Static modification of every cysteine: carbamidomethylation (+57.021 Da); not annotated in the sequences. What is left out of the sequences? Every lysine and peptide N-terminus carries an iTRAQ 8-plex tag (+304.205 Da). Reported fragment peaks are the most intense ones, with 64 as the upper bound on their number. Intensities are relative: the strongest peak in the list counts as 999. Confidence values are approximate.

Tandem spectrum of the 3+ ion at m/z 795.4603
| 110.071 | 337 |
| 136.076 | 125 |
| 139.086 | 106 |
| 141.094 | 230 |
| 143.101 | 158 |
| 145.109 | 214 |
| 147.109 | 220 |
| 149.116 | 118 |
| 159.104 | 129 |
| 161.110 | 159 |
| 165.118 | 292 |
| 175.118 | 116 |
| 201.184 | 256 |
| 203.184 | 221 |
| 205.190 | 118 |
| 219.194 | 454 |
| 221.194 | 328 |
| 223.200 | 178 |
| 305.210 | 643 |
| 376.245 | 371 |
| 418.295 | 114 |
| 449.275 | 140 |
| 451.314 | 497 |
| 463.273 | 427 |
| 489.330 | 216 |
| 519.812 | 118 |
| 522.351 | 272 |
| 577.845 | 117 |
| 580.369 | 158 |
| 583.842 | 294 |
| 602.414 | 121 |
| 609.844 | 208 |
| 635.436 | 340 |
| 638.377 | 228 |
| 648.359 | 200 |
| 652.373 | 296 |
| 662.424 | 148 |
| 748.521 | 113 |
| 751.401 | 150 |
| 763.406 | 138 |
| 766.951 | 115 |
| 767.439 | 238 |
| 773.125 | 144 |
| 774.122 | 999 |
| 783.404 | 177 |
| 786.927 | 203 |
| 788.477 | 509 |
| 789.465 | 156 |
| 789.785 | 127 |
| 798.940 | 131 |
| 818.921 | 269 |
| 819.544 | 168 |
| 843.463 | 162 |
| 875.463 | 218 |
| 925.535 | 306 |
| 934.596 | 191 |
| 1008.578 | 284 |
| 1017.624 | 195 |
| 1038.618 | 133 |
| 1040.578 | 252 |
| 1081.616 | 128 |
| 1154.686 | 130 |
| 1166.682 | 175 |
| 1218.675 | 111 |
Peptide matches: {"AILADHIQHM(+15.99)DAILAK": "99%"}
Formula: C92[13C]14H178N28[15N]2O29S; Explained intensity: 54%; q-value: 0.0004; Protein match: Uncharacterized protein (PTTT1_LOCUS31757, A0A8J9S8D1); Order not fixed by the main ion series: A4-D5, M10-D11
Peak annotations:
110.071 imm H
305.210 intact tag
376.245 b1
451.314 y1
463.273 b6 2+
489.330 b2
519.812 b7 2+
522.351 y2
577.845 y8-CH4SO 2+
583.842 b8 2+
602.414 b3
609.844 y8 2+
635.436 y3
652.373 b9 2+
748.521 y4
774.122 prec-CH4SO 3+
783.404 b11 2+
788.477 b5
789.785 prec-NH3 3+
798.940 y11 2+
818.921 b12 2+
875.463 b13 2+
925.535 b6
1017.624 y7-CH4SO
1038.618 b7
1081.616 y7
1166.682 b8
1218.675 y8

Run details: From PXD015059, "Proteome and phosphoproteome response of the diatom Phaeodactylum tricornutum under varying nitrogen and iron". Organism: Phaeodactylum tricornutum. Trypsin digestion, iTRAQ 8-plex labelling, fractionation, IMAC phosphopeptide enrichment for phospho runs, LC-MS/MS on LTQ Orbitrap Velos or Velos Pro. Recorded for this sample: material: cells. Cleaved with trypsin. The mass spectrometer was LTQ Orbitrap Velos.